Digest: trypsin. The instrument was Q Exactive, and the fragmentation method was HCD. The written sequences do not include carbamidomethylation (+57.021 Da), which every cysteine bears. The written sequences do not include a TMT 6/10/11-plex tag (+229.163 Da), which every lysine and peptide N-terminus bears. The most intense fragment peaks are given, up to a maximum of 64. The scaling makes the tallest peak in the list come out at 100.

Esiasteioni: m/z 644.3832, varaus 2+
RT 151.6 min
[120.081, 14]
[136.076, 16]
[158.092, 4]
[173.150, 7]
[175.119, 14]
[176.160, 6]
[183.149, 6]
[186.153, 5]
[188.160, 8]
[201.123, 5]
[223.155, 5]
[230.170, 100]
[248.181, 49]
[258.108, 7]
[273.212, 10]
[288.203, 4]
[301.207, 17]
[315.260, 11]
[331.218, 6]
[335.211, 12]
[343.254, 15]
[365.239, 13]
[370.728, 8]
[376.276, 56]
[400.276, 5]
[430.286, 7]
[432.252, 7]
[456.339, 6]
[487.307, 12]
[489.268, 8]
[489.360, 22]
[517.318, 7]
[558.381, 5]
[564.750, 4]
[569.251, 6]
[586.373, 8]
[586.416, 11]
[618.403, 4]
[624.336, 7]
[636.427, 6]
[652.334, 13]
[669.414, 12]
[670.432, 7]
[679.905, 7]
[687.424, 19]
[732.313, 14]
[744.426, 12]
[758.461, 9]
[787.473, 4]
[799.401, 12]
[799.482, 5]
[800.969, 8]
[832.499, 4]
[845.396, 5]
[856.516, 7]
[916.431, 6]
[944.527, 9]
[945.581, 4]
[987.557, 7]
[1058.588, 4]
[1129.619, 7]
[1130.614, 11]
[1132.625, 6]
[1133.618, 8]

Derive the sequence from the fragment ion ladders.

From precursor m/z 644.3832 and charge 2+, the neutral mass comes to 1286.752 Da.

We read the y series from the C-terminus, starting from water plus a proton (19.018):
y1 376.276: +357.258 = K(+229.16)
y2 489.360: +113.084 = L/I
y3 636.427: +147.067 = F
y4 799.482: +163.055 = Y
y5 856.516: +57.034 = G
y6 987.557: +131.041 = M
Difference between MH+ and the last y ion: 300.20 = A with the terminal +229.16

b ions in order from the N-terminus, measured from a proton (1.007):
b1 301.207: +300.200 = A with the terminal +229.16
b2 432.252: +131.045 = M
b3 489.268: +57.016 = G
b4 652.334: +163.066 = Y
b5 799.401: +147.067 = F
The last b ion falls 470.35 short of MH+ minus water, which corresponds to maybe K(+229.16) + L/I; order not shown

So the match is AMGYFLK, and its mass works out to 1286.746 Da. The ladders do not distinguish L from I.

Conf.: 99%
Fragment ions:
| m/z | ion |
|---|---|
| 120.081 | F immonium |
| 136.076 | Y immonium |
| 230.170 | tag ion |
| 273.212 | a1 |
| 301.207 | b1 |
| 376.276 | y1 |
| 432.252 | b2 |
| 489.268 | b3 |
| 489.360 | y2 |
| 624.336 | a4 |
| 636.427 | y3 |
| 652.334 | b4 |
| 799.401 | b5 |
| 799.482 | y4 |
| 856.516 | y5 |
| 987.557 | y6 |